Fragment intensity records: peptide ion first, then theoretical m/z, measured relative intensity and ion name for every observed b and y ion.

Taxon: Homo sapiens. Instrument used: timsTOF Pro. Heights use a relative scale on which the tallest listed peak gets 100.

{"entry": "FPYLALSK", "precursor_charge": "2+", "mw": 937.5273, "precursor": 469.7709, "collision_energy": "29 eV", "mz_values": [234.145, 245.128, 347.229, 418.266, 531.350, 592.313, 694.413, 705.397, 791.466], "intensity_values": [49, 17, 27, 20, 47, 23, 100, 25, 24], "ann": ["y2", "b2", "y3", "y4", "y5", "b5", "y6", "b6", "y7"]}

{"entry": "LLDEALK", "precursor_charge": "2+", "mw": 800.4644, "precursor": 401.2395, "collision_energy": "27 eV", "mz_values": [260.197, 331.234, 460.277, 542.282, 575.304, 688.388], "intensity_values": [29, 54, 61, 43, 68, 100], "ann": ["y2", "y3", "y4", "b5", "y5", "y6"]}

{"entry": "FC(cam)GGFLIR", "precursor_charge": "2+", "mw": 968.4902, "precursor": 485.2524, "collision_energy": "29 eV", "mz_values": [308.106, 401.287, 548.355, 605.377, 662.398, 822.429], "intensity_values": [15, 17, 13, 33, 100, 48], "ann": ["b2", "y3", "y4", "y5", "y6", "y7"]}

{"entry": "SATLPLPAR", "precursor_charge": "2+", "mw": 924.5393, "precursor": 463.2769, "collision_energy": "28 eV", "mz_values": [260.124, 343.209, 456.293, 553.346, 666.430, 767.477], "intensity_values": [18, 28, 34, 96, 100, 29], "ann": ["b3", "y3", "y4", "y5", "y6", "y7"]}

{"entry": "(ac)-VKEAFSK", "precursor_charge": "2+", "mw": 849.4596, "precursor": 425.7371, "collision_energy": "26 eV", "mz_values": [234.145, 270.181, 452.250, 470.261, 581.293, 704.361], "intensity_values": [100, 30, 39, 37, 90, 27], "ann": ["y2", "b2", "y4", "b4", "y5", "b6"]}

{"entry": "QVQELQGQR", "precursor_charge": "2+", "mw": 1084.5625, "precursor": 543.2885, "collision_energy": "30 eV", "mz_values": [360.199, 488.258, 598.320, 601.342, 730.384, 858.443, 957.511], "intensity_values": [100, 50, 43, 88, 66, 50, 67], "ann": ["y3", "y4", "b5", "y5", "y6", "y7", "y8"]}

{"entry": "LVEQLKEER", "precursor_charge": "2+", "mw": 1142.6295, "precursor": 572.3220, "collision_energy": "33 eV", "mz_values": [213.160, 304.162, 342.202, 470.261, 561.299, 583.345, 674.383, 802.442, 840.483, 931.484, 1030.553], "intensity_values": [70, 50, 68, 83, 100, 62, 94, 87, 52, 95, 40], "ann": ["b2", "y2", "b3", "b4", "y4", "b5", "y5", "y6", "b7", "y7", "y8"]}

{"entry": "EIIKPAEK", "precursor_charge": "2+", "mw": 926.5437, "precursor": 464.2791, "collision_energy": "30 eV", "mz_values": [243.134, 276.155, 347.193, 356.218, 444.245, 484.313, 572.340, 581.366, 652.403, 685.424, 781.445, 798.508], "intensity_values": [4, 10, 11, 7, 100, 3, 32, 3, 6, 48, 4, 5], "ann": ["b2", "y2", "y3", "b3", "y4", "b4", "y5", "b5", "b6", "y6", "b7", "y7"]}

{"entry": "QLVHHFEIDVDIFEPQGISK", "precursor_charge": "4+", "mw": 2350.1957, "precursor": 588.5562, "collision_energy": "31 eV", "mz_values": [404.250, 446.227, 478.277, 560.283, 615.336, 629.362, 667.330, 758.404, 762.405, 891.447, 905.473, 1004.531, 1018.557, 1119.558, 1333.654], "intensity_values": [37, 52, 54, 69, 44, 100, 54, 28, 32, 57, 21, 28, 27, 30, 39], "ann": ["y4", "b7++", "b4", "b9++", "b5", "y6", "b11++", "y7", "b6", "b7", "y8", "b8", "y9", "b9", "b11"]}

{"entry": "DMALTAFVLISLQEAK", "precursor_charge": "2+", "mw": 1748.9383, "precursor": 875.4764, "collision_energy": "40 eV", "mz_values": [247.075, 318.112, 475.251, 532.244, 588.335, 603.281, 675.367, 750.349, 788.451, 901.535, 1000.604, 1075.586, 1147.672, 1218.709, 1319.757, 1503.878], "intensity_values": [56, 100, 57, 43, 32, 33, 43, 34, 87, 37, 27, 24, 23, 30, 23, 29], "ann": ["b2", "b3", "y4", "b5", "y5", "b6", "y6", "b7", "y7", "y8", "y9", "b10", "y10", "y11", "y12", "y14"]}

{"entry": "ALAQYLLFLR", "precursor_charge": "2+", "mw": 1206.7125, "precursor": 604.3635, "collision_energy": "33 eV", "mz_values": [435.271, 548.355, 660.372, 661.440, 824.503, 952.561, 1023.599], "intensity_values": [69, 74, 20, 81, 71, 100, 96], "ann": ["y3", "y4", "b6", "y5", "y6", "y7", "y8"]}

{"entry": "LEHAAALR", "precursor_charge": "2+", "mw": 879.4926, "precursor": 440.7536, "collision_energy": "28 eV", "mz_values": [288.203, 359.240, 380.193, 430.277, 501.314, 593.304, 638.373, 767.416], "intensity_values": [100, 78, 72, 37, 89, 16, 81, 67], "ann": ["y2", "y3", "b3", "y4", "y5", "b6", "y6", "y7"]}

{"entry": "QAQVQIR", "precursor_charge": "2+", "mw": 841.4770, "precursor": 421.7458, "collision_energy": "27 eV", "mz_values": [288.203, 416.262, 515.330, 555.289, 643.389, 714.426], "intensity_values": [31, 100, 61, 20, 87, 93], "ann": ["y2", "y3", "y4", "b5", "y5", "y6"]}

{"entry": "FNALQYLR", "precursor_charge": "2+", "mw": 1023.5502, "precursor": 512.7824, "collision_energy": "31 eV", "mz_values": [262.119, 288.203, 333.156, 446.240, 451.266, 574.298, 579.325, 692.409, 737.362, 763.446, 877.489], "intensity_values": [5, 5, 5, 3, 25, 3, 45, 60, 2, 100, 70], "ann": ["b2", "y2", "b3", "b4", "y3", "b5", "y4", "y5", "b6", "y6", "y7"]}